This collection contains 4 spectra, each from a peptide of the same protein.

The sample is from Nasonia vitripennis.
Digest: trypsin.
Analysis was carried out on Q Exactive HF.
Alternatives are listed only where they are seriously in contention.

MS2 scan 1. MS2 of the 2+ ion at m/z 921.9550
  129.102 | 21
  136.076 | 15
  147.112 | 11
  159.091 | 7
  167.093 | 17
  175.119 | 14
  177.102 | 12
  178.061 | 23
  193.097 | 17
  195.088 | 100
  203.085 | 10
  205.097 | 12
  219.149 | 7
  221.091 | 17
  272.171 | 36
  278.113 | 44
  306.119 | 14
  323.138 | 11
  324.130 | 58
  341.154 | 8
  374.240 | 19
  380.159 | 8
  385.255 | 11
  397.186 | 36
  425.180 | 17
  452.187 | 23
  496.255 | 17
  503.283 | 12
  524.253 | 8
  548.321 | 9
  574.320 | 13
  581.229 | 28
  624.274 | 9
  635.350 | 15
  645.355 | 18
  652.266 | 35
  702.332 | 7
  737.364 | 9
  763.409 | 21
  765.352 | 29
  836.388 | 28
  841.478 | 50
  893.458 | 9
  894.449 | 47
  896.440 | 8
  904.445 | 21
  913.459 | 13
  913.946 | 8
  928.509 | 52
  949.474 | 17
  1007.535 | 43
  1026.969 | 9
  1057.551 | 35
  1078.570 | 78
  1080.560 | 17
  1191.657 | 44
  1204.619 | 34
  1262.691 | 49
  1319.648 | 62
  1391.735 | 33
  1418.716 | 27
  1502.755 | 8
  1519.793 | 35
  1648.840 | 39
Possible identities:
1. GHEQEALALMQSYLPR, 90%
Annotation:
195.088  b(2)
1078.570  y(9)
324.130  b(3)
1262.691  y(11)
894.449  y(7)
1191.657  y(10)
1007.535  y(8)
1648.840  y(14)
272.171  y(2)
652.266  b(6)
1519.793  y(13)
1391.735  y(12)
765.352  b(7)
581.229  b(5)
836.388  b(8)
452.187  b(4)
763.409  y(6)
949.474  b(9)
167.093  a(2)
136.076  Imm-Y
635.350  y(5)
306.119  b(3)-H2O
175.119  y(1)
385.255  y(3)
624.274  a(6)
548.321  y(4)
893.458  y(15) 2+
1502.755  y(13)-NH3
Likely interfering peptide: GYGFVDFESPVAAEGAVK (2+), giving y(1) 147.112, b(2) 221.091, b(3) 278.113, y(4) 374.240, b(4) 425.180, y(5) 503.283, b(5) 524.253, y(6) 574.320, y(7) 645.355, y(9) 841.478, y(10) 928.509, y(11) 1057.551, y(12) 1204.619, y(13) 1319.648, y(14) 1418.716

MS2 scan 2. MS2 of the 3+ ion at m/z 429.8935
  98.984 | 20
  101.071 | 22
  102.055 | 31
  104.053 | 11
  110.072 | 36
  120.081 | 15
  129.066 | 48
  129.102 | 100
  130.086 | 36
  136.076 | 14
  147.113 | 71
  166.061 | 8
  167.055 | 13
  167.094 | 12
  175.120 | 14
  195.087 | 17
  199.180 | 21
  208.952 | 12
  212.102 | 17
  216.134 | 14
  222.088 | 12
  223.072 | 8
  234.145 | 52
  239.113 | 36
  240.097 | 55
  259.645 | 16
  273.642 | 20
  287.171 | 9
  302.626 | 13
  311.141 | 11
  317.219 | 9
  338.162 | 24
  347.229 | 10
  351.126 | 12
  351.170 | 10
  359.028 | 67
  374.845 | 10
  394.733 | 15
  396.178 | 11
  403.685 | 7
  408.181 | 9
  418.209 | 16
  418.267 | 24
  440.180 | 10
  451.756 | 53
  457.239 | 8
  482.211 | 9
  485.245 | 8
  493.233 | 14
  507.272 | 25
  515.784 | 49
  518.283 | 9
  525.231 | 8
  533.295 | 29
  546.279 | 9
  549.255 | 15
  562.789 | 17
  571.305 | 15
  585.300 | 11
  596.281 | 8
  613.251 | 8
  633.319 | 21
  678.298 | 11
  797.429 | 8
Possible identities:
1. EQQNRVDALSK, 99%
Annotation:
129.102  y(1)-H2O
147.113  y(1)
240.097  b(2)-H2O
451.756  y(8) 2+
234.145  y(2)
515.784  y(9) 2+
130.086  y(1)-NH3
102.055  a(1)
533.295  y(5)
507.272  y(9)-NH3 2+
418.267  y(4)
101.071  Imm-Q
394.733  y(7) 2+
571.305  y(10)-NH3 2+
216.134  y(2)-H2O
347.229  y(3)
485.245  NRVD internal
Likely interfering peptide: THLGHEMMGM(+15.99)K (3+), giving b(2) 239.113, y(3) 351.170, y(4) 482.211, b(5) 546.279, y(5) 613.251

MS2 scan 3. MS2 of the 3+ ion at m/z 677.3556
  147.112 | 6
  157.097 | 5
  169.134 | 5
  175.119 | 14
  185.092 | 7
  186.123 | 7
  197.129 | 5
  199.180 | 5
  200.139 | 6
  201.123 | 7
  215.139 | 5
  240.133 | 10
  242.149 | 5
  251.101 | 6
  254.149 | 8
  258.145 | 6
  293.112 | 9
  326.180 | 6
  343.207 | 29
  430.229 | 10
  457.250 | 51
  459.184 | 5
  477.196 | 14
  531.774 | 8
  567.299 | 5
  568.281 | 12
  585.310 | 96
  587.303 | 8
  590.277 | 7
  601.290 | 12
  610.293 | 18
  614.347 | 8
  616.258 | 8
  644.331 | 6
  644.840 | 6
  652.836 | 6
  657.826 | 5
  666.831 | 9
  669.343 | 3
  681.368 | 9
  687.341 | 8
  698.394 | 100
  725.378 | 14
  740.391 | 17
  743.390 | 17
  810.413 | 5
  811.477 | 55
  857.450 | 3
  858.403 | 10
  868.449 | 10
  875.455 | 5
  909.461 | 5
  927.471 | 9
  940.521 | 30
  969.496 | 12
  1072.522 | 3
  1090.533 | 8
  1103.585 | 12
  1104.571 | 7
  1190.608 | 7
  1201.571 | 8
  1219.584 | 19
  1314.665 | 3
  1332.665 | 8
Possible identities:
1. EKKEVEPSYEILQNPAR, 99%
Annotation:
698.394  y(6)
585.310  y(5)
811.477  y(7)
457.250  y(4)
940.521  y(8)
343.207  y(3)
1219.584  b(10)
610.293  b(10) 2+
743.390  b(6)
725.378  b(6)-H2O
175.119  y(1)
477.196  EPSY internal
601.290  b(10)-H2O 2+
1103.585  y(9)
568.281  y(5)-NH3
240.133  b(2)-H2O
681.368  y(6)-NH3
666.831  b(11) 2+
293.112  YE internal
927.471  b(8)
587.303  y(10)-NH3 2+
614.347  b(5)
1201.571  b(10)-H2O
1332.665  b(11)
1090.533  b(9)
590.277  PSYEI internal
185.092  PS internal
1190.608  y(10)
326.180  y(3)-NH3
251.101  SY internal
644.331  y(11) 2+
258.145  b(2)
242.149  LQ internal
657.826  b(11)-H2O 2+
157.097  PS-CO internal
909.461  b(8)-H2O
1072.522  b(9)-H2O
1314.665  b(11)-H2O

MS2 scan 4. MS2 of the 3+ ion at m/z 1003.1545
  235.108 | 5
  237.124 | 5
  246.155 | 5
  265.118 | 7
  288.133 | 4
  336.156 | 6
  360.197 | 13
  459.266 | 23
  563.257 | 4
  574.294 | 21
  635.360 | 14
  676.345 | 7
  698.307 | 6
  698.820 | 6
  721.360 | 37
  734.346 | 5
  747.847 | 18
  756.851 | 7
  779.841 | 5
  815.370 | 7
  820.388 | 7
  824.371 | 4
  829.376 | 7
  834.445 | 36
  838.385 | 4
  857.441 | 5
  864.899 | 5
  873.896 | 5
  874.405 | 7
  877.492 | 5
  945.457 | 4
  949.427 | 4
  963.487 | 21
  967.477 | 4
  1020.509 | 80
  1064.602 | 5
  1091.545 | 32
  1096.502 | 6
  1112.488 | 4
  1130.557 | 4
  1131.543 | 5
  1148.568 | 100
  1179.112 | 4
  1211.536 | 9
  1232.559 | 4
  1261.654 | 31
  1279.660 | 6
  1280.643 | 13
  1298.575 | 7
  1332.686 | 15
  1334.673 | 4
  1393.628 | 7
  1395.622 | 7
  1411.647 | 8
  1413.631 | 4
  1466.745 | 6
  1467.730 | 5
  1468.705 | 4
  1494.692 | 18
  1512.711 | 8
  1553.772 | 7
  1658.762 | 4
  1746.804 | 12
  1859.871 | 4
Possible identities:
1. VYYHLGSFEDSLTYALGAGELFDVNAR, 99%
Annotation:
1148.568  y(11)
1020.509  y(9)
721.360  y(6)
834.445  y(7)
1091.545  y(10)
1261.654  y(12)
459.266  y(4)
574.294  y(5)
963.487  y(8)
1494.692  b(13)-H2O
747.847  b(13)-H2O 2+
1332.686  y(13)
360.197  y(3)
1746.804  b(15)
1211.536  b(10)
1512.711  b(13)
1411.647  b(12)
1298.575  b(11)
756.851  b(13) 2+
829.376  b(14)-H2O 2+
874.405  b(15) 2+ isotope
265.118  TY internal
1393.628  b(12)-H2O
820.388  b(7)
676.345  b(5)
1096.502  b(9)
336.156  TYA internal
235.108  SF internal
873.896  b(15) 2+
237.124  TY-CO internal
1131.543  y(11)-NH3
864.899  b(15)-H2O 2+
246.155  y(2)
967.477  b(8)
1130.557  y(11)-H2O
838.385  b(14) 2+
1859.871  b(16)
563.257  b(4)

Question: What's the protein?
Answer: 26S proteasome non-ATPase regulatory subunit 1 (100114985, A0A7M7LUF2).

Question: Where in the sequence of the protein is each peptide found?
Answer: VYYHLGSFEDSLTYALGAGELFDVNAR (68-94), EQQNRVDALSK (335-345), GHEQEALALMQSYLPR (432-447), EKKEVEPSYEILQNPAR (922-938).

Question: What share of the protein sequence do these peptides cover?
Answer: Coverage: 71 of 1008 residues, 7%.